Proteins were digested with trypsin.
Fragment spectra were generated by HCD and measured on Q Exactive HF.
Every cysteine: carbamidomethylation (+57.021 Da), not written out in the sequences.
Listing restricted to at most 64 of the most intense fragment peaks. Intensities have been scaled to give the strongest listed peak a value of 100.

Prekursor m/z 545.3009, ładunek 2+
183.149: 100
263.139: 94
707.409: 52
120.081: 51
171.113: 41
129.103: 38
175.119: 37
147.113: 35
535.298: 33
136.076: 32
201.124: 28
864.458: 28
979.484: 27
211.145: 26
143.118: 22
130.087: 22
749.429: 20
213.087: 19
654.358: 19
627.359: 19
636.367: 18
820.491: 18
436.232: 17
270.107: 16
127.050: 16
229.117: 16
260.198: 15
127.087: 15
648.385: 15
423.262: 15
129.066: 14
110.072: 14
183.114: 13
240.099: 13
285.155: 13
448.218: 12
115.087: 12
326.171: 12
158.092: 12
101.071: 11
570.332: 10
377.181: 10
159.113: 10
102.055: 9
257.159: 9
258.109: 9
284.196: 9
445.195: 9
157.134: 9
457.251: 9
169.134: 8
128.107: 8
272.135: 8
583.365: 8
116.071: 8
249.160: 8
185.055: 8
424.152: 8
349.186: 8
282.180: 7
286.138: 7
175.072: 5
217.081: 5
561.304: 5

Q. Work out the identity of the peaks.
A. y1-18 = 129.103, y1-17 = 130.087, immonium Y = 136.076, y1 = 147.113, y2 = 260.198, b3 = 270.107, y3 = 423.262, y6 = 636.367, y7 = 707.409, y8 = 820.491

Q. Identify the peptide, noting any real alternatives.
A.
#1 GDPLAGGVYIK | 99%

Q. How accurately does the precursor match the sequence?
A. The theoretical m/z is 545.3006, which gives an error of +0.6 ppm.

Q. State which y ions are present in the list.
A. y1, y2, y3, y6, y7 and y8.

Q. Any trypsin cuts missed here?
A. None.